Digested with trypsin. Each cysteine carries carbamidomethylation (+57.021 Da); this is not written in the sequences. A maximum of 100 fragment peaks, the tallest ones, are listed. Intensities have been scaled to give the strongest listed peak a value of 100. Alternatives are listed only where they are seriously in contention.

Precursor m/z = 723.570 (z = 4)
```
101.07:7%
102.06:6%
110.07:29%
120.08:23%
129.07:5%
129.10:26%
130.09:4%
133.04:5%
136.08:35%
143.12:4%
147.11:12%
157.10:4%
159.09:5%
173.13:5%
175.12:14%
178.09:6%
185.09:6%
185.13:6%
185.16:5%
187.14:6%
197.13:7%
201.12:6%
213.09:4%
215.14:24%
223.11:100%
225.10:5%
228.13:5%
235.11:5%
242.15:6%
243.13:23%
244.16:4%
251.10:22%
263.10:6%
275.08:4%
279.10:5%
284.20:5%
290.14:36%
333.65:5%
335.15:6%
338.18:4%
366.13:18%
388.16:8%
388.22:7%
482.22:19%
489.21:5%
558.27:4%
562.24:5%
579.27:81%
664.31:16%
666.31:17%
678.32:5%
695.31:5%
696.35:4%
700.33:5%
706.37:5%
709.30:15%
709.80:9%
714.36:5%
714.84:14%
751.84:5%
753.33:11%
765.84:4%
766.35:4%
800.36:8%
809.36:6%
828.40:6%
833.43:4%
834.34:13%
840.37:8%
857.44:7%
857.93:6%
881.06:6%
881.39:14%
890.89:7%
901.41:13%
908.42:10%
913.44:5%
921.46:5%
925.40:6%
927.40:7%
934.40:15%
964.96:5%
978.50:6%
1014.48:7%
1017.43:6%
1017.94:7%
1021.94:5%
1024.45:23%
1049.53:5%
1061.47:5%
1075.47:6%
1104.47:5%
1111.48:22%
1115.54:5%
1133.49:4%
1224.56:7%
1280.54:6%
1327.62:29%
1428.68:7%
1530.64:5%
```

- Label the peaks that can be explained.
  - 175.12: y1
- 335.15: y2
- 482.22: y3
- 579.27: y4
- 290.14: y4²⁺
- 666.31: y5
- 333.65: y5²⁺
- 753.33: y6
- 840.37: y7
- 927.40: y8
- 1024.45: y9
- 1111.48: y10
- 1224.56: y11
- 1133.49: y20²⁺
- 881.06: y23³⁺
- 251.10: b2
- 366.13: b3
- 1530.64: b13
- 834.34: b14²⁺
- 890.89: b15²⁺
- 934.40: b16²⁺
- 562.24: y4-NH3
- 695.31: b6-H2O
- 925.40: b16-H2O²⁺
- 1017.43: b18-H2O²⁺
- 1017.94: b18-NH3²⁺
- 1061.47: b19-NH3²⁺
- 1104.47: b20-H2O²⁺
- 223.11: a2
- 157.10: internal SP-CO
- 173.13: internal IS-CO
- 185.09: internal SP
- 201.12: internal IS
- 225.10: internal SH
- 235.11: internal DF-CO
- 263.10: internal DF
- 279.10: internal YD
- 338.18: internal ISH
- 101.07: Imm-Q
- 110.07: Imm-H
- 120.08: Imm-F
- 133.04: Imm-C(cam)
- 136.08: Imm-Y
- 881.39: y23³⁺ M+1

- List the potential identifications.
  SYDFISHCATQGYHISPSSSSPFCR
Estimated probability: 99%
Likely also present: LEICNLTPDTLTCDSYKK [z=3] - y1 147.11, b2 243.13, y6 800.36, y7 901.41, y9 1115.54, y11 1327.62